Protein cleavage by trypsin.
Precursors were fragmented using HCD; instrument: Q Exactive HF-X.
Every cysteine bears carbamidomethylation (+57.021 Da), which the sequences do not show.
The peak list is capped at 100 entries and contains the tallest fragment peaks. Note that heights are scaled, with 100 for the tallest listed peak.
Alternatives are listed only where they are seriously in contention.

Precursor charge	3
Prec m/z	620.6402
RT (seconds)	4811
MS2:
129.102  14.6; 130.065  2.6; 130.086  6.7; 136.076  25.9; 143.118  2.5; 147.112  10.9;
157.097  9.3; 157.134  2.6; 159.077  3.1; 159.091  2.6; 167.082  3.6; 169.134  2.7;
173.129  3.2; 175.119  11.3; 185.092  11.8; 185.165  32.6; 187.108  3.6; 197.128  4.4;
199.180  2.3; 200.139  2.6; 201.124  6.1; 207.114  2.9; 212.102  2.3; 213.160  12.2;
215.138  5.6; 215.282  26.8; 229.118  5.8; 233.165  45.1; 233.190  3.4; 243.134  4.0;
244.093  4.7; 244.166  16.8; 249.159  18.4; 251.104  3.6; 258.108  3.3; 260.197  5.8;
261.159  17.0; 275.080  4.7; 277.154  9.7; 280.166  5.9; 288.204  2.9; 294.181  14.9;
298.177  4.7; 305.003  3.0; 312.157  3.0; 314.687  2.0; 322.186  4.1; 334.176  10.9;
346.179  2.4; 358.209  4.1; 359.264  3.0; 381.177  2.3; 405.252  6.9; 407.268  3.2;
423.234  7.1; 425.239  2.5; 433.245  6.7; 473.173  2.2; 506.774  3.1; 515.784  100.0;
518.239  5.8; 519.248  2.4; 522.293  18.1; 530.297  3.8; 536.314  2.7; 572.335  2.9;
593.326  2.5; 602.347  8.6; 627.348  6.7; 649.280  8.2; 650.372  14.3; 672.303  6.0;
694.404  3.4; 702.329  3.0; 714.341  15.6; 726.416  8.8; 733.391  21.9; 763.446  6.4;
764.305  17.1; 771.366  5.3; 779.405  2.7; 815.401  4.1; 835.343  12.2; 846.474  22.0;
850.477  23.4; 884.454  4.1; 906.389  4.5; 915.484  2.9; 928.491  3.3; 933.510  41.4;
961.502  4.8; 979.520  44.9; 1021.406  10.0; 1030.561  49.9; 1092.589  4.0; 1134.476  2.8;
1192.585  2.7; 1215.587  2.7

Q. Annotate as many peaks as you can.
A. 129.10 y1-H2O, 130.09 y1-NH3, 136.08 immonium Y, 147.11 y1, 244.17 y2, 249.16 a2, 258.11 internal DAA, 277.15 b2, 294.18 internal VPP, 334.18 b3, 358.21 y3, 405.25 a4, 407.27 internal PPVL, 425.24 internal PVLD, 433.25 b4, 518.24 y4, 522.29 internal PPVLD, 530.30 b5, 593.33 internal PPVLDA, 627.35 b6, 649.28 y5, 714.34 y13²⁺, 726.42 b7, 764.31 y6, 835.34 y7, 906.39 y8, 1021.41 y9

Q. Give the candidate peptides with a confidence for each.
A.
* YLGVPPVLDAADMCNPK: 0.99

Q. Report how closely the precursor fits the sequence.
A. The error is +1.6 ppm, given a calculated m/z of 620.6392.